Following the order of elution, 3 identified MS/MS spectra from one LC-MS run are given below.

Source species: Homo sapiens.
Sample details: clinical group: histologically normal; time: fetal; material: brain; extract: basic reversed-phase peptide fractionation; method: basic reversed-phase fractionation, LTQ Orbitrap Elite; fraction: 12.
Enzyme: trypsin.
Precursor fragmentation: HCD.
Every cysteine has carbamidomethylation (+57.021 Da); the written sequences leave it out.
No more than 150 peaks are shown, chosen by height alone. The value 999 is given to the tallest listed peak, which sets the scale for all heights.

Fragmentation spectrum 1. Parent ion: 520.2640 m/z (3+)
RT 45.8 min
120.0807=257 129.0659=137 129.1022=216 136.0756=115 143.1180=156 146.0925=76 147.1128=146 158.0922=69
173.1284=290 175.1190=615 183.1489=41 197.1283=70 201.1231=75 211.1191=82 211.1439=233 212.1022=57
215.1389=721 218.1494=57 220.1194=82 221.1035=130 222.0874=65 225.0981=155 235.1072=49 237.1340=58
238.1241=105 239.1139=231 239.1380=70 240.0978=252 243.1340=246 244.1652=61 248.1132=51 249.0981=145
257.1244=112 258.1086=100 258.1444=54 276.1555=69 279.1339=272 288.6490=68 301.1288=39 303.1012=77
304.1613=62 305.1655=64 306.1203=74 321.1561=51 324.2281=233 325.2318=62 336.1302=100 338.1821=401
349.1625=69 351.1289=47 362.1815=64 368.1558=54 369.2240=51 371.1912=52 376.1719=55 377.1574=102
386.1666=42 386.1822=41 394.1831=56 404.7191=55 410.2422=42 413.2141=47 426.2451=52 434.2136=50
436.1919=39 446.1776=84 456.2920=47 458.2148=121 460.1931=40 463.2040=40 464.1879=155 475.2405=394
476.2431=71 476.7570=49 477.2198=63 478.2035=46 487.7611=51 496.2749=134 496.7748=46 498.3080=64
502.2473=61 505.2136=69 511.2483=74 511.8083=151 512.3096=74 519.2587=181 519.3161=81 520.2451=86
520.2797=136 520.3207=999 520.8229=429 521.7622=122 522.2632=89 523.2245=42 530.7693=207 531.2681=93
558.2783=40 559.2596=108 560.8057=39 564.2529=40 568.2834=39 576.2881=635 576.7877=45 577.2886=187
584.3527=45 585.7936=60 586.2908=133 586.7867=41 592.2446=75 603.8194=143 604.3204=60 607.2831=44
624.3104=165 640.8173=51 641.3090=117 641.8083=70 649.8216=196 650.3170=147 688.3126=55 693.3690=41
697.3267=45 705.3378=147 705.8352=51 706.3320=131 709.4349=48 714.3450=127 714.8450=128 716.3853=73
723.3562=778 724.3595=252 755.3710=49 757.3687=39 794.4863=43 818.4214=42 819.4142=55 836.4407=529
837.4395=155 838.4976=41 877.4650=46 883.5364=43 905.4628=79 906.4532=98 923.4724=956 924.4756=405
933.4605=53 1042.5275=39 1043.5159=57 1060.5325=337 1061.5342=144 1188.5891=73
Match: LEQQHSLFTHYR
P(correct): 0.99
Share of listed intensity explained: 52%; Bonds covered: 9 of 11; Order taken from the database: L1-E2, S6-L7
Matched peaks:
  120.0807 Imm-F
  136.0756 Imm-Y
  158.0922 y1-NH3
  173.1284 int(SL-CO)
  175.1190 y1
  201.1231 int(SL)
  211.1191 int(TH-CO)
  215.1389 a2
  221.1035 int(TH-H2O)
  225.0981 int(HS)
  238.1241 y3^2
  239.1139 int(TH)
  240.0978 int(EQ-H2O)
  243.1340 b2
  257.1244 int(QQ)
  258.1086 int(EQ)
  288.6490 y4^2
  301.1288 int(HY)
  321.1561 y2-NH3
  338.1821 y2
  368.1558 int(EQQ-H2O)
  371.1912 b3
  386.1666 int(EQQ)
  386.1822 int(FTH)
  394.1831 int(QQH)
  458.2148 y3-NH3
  475.2405 y3
  476.2431 y3+i
  523.2245 int(EQQH)
  530.7693 y8^2
  531.2681 y8^2+i
  558.2783 y4-H2O
  559.2596 y4-NH3
  576.2881 y4
  577.2886 y4+i
  585.7936 y9-H2O^2
  586.2908 y9-NH3^2
  649.8216 y10-H2O^2
  705.3378 b6-H2O
  706.3320 y5-NH3
  714.3450 y11-H2O^2
  714.8450 y11-H2O^2+i
  723.3562 y5
  724.3595 y5+i
  818.4214 b7-H2O
  905.4628 y7-H2O
  906.4532 y7-NH3
  923.4724 y7
  924.4756 y7+i
  1042.5275 y8-H2O
  1060.5325 y8
  1061.5342 y8+i
  1188.5891 y9

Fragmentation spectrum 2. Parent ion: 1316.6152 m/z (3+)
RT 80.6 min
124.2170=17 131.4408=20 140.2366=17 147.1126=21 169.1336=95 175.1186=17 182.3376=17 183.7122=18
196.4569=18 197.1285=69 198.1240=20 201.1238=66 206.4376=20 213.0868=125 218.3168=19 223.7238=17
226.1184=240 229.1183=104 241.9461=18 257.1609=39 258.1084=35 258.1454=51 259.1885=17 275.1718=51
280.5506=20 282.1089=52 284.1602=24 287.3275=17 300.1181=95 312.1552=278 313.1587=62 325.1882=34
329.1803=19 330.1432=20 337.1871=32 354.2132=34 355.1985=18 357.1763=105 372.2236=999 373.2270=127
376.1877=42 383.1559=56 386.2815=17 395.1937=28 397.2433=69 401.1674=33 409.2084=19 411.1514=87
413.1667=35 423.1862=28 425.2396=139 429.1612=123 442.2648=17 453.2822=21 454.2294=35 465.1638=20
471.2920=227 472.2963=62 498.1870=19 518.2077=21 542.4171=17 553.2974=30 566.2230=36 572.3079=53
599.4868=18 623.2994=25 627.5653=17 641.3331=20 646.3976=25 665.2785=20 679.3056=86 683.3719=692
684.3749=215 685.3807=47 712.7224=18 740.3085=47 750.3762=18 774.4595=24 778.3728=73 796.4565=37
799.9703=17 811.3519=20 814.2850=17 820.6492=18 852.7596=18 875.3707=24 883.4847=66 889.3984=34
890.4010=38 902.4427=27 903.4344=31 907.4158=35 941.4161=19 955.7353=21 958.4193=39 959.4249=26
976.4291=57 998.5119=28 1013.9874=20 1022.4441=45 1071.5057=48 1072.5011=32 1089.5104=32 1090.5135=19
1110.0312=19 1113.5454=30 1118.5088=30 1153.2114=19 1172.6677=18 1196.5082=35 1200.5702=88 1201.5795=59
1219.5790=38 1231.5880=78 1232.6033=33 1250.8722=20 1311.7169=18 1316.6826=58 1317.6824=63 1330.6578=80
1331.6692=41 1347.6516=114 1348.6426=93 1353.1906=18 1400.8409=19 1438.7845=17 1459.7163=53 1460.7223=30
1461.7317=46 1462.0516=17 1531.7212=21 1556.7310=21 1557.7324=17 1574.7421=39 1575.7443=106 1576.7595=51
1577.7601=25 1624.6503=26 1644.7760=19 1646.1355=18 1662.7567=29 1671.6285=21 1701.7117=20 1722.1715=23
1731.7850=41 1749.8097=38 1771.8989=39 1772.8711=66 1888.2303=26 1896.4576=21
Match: VEQPVPDHSELVEDSSPDSEPVDLFSDDSIPDVPQK
P(correct): 0.99
Share of listed intensity explained: 70%; Bonds covered: 22 of 35; Order taken from the database: V1-E2, P6-H8, S9-E10, S15-V22, D23-L24, P31-D32
Matched peaks:
  147.1126 y1
  169.1336 int(PV-CO)
  197.1285 int(PV)
  198.1240 int(QP-CO)
  201.1238 a2
  213.0868 int(PD)
  226.1184 int(QP)
  229.1183 b2
  257.1609 y2-H2O
  258.1084 int(EQ)
  258.1454 y2-NH3
  275.1718 y2
  282.1089 int(SPD-H2O)
  300.1181 int(SPD)
  312.1552 int(VPD)
  313.1587 int(VPD)+i
  325.1882 int(QPV)
  329.1803 a3
  354.2132 y3-H2O
  355.1985 y3-NH3
  357.1763 b3
  372.2236 y3
  373.2270 y3+i
  376.1877 int(DLF)
  409.2084 int(PVPD)
  425.2396 int(PVDL)
  429.1612 int(PDSE)
  453.2822 y4-H2O
  454.2294 b4
  465.1638 int(FSDD)
  471.2920 y4
  472.2963 y4+i
  553.2974 b5
  566.2230 int(PDHSE)
  572.3079 int(PVDLF)
  679.3056 int(PDHSEL)
  683.3719 y6
  684.3749 y6+i
  685.3807 y6+2i
  796.4565 y7
  883.4847 y8
  902.4427 b8
  998.5119 y9
  1090.5135 a10
  1113.5454 y10
  1118.5088 b10
  1200.5702 y11
  1201.5795 y11+i
  1231.5880 b11
  1330.6578 b12
  1331.6692 b12+i
  1347.6516 y12
  1459.7163 b13
  1460.7223 b13+i
  1461.7317 b13+2i
  1556.7310 b14-H2O
  1557.7324 b14-H2O+i
  1574.7421 b14
  1575.7443 y14
  1576.7595 y14+i
  1577.7601 y14+2i
  1731.7850 b16-NH3

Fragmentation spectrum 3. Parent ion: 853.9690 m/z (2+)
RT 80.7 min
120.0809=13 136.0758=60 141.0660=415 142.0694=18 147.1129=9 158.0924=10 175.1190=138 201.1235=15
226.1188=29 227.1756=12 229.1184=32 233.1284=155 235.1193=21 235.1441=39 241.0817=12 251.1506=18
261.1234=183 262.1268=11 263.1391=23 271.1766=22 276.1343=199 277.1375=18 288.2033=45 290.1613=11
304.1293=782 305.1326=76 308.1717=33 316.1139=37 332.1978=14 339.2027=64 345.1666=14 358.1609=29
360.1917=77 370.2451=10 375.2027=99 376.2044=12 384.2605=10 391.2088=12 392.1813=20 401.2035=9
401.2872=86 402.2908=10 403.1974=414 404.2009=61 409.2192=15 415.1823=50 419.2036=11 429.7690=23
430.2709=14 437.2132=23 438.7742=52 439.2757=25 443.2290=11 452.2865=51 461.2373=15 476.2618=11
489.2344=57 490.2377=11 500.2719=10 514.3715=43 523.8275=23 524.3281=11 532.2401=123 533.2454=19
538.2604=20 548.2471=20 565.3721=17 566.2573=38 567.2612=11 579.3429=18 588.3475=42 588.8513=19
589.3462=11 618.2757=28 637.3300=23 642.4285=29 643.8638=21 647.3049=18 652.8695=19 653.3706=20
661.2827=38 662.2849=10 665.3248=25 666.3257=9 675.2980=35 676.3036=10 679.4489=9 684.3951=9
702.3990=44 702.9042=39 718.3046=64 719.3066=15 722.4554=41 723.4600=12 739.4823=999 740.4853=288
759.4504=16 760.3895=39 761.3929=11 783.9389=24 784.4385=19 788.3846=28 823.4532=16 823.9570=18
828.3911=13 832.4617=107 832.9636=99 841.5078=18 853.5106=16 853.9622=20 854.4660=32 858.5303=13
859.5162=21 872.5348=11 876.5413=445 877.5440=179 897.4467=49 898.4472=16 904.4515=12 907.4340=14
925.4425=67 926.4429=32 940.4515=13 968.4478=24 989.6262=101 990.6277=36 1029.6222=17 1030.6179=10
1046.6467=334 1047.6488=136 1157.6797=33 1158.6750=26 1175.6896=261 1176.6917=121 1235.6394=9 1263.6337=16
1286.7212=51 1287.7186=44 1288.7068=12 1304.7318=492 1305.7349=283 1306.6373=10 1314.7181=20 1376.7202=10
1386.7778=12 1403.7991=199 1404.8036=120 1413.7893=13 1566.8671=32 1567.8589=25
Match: (carb)-PYVEEGLHPQIIIR
P(correct): 0.99
Share of listed intensity explained: 83%; Bonds covered: 13 of 13; Order taken from the database: none
Matched peaks:
  136.0758 Imm-Y
  141.0660 b1
  142.0694 b1+i
  158.0924 y1-NH3
  175.1190 y1
  201.1235 int(VE-CO)
  226.1188 int(PQ)
  227.1756 int(II)
  229.1184 int(VE)
  235.1193 int(HP)
  235.1441 int(YV-CO)
  251.1506 int(LH)
  263.1391 int(YV)
  271.1766 y2-NH3
  276.1343 a2
  277.1375 a2+i
  288.2033 y2
  304.1293 b2
  305.1326 b2+i
  308.1717 int(GLH)
  316.1139 int(EEG)
  339.2027 int(PQI)
  358.1609 int(VEE)
  375.2027 a3
  376.2044 a3+i
  384.2605 y3-NH3
  392.1813 int(YVE)
  401.2872 y3
  402.2908 y3+i
  403.1974 b3
  404.2009 b3+i
  415.1823 int(VEEG)
  437.2132 int(EGLH)
  438.7742 y7^2
  439.2757 y7^2+i
  452.2865 int(PQII)
  476.2618 int(LHPQ)
  514.3715 y4
  523.8275 y9^2
  524.3281 y9^2+i
  532.2401 b4
  533.2454 b4+i
  565.3721 int(PQIII)
  579.3429 y10-H2O^2
  588.3475 y10^2
  588.8513 y10^2+i
  642.4285 y5
  643.8638 y11-H2O^2
  652.8695 y11^2
  653.3706 y11^2+i
  661.2827 b5
  662.2849 b5+i
  702.3990 y12^2
  702.9042 y12^2+i
  718.3046 b6
  719.3066 b6+i
  722.4554 y6-NH3
  723.4600 y6-NH3+i
  739.4823 y6
  740.4853 y6+i
  783.9389 y13^2
  784.4385 y13^2+i
  853.9622 prec^2
  854.4660 prec^2+i
  859.5162 y7-NH3
  876.5413 y7
  877.5440 y7+i
  940.4515 a8
  968.4478 b8
  989.6262 y8
  990.6277 y8+i
  1029.6222 y9-NH3
  1030.6179 y9-NH3+i
  1046.6467 y9
  1047.6488 y9+i
  1157.6797 y10-H2O
  1158.6750 y10-H2O+i
  1175.6896 y10
  1176.6917 y10+i
  1286.7212 y11-H2O
  1287.7186 y11-H2O+i
  1304.7318 y11
  1305.7349 y11+i
  1306.6373 b11
  1386.7778 y12-NH3
  1403.7991 y12
  1404.8036 y12+i
  1566.8671 y13
  1567.8589 y13+i